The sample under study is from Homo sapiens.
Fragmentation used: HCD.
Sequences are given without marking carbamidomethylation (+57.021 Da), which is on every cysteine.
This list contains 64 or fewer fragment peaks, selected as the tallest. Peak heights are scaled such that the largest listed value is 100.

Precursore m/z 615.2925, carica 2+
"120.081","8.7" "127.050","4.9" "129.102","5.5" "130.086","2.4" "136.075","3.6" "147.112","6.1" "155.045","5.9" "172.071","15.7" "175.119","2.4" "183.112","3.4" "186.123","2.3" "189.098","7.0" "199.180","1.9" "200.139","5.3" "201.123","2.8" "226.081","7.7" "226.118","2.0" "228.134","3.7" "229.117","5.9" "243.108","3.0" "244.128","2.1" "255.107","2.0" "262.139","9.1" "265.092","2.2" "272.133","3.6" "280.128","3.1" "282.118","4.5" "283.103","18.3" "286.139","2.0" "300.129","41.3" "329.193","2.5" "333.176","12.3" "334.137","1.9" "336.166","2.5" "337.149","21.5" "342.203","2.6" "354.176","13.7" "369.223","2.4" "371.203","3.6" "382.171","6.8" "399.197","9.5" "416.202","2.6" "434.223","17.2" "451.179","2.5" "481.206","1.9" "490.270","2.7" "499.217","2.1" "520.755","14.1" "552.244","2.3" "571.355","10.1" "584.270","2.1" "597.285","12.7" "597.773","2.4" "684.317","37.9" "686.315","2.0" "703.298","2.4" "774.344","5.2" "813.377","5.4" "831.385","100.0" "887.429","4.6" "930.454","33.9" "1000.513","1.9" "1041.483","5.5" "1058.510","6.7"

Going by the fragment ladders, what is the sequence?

The uncharged mass of the precursor at m/z 615.2925 (2+) is 1228.570 Da.

In the y series, reading runs from the C-terminus and begins at water plus a proton (19.018):
y1 147.112: +128.094 = K
y2 262.139: +115.027 = maybe D
y3 333.176: +71.037 = A
y4 434.223: +101.047 = T
y5 597.285: +163.062 = Y
y6 684.317: +87.032 = S
y7 831.385: +147.068 = F
y8 930.454: +99.069 = V
y9 1058.510: +128.056 = Q
Last y -> MH+ (whole peptide): 171.07 = a gap that may be G + N (this step gives no order)

b ions, from the N-terminus, starting at a proton (1.007):
b2 172.071: +171.064 = a gap that may be G + N (this step gives no order)
b3 300.129: +128.058 = Q
b4 399.197: +99.068 = V

That gives <gap 171.064>QVFSYTA<gap 115.027>K; these steps do not settle the rest.

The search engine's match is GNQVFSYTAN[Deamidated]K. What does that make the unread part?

171.064: GN, 171.064 by calculation
115.027: N[Deamidated], 115.027 by calculation
Total: 1228.572 Da calculated, 1228.570 Da from the precursor.

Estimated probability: 99%
Peak assignments: F immonium at 120.08 | y1-H2O at 129.10 | y1-NH3 at 130.09 | Y immonium at 136.08 | y1 at 147.11 | b2-NH3 at 155.05 | b2 at 172.07 | internal-QV-CO at 200.14 | internal-QV at 228.13 | internal-NQ at 243.11 | y2-H2O at 244.13 | y2 at 262.14 | a3 at 272.13 | b3-H2O at 282.12 | b3-NH3 at 283.10 | b3 at 300.13 | y3 at 333.18 | a4 at 371.20 | b4-NH3 at 382.17 | b4 at 399.20 | y4 at 434.22 | internal-YTAN[Deamidated] at 451.18 | internal-FSYT at 499.22 | y9-H2O++ at 520.76 | y5 at 597.29 | y6 at 684.32 | y7-H2O at 813.38 | y7 at 831.39 | y8 at 930.45 | y9-NH3 at 1041.48 | y9 at 1058.51